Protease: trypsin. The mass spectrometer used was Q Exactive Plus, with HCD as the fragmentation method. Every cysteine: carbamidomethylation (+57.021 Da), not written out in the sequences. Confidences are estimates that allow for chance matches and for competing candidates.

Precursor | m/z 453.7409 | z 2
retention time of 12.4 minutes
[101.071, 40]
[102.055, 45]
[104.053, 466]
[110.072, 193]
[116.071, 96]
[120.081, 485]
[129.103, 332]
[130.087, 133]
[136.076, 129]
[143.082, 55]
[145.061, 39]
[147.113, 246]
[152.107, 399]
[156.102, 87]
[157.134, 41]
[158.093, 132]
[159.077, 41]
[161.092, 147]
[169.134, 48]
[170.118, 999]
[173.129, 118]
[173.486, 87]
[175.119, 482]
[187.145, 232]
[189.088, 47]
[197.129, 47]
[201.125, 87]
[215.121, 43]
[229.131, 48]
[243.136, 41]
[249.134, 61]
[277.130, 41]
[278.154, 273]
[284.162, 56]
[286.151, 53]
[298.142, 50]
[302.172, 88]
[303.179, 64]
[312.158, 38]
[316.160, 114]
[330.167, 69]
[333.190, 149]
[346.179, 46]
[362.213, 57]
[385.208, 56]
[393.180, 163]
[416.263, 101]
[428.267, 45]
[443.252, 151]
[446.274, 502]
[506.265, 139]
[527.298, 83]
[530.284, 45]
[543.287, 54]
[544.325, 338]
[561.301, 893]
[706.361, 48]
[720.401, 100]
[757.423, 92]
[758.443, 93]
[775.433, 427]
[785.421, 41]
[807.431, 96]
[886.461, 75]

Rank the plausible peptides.
MK(+86.04)DLSAR (high)

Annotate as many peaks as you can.
104.053  immonium M
158.093  y1-17
175.119  y1
229.131  y2-17
316.160  y3-17
333.190  y3
346.179  b2
428.267  y4-18
443.252  int. K(+86.04)DL
446.274  y4
530.284  int. K(+86.04)DLS
543.287  y5-18
561.301  y5
757.423  y6-18
775.433  y6

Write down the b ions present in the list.
b2.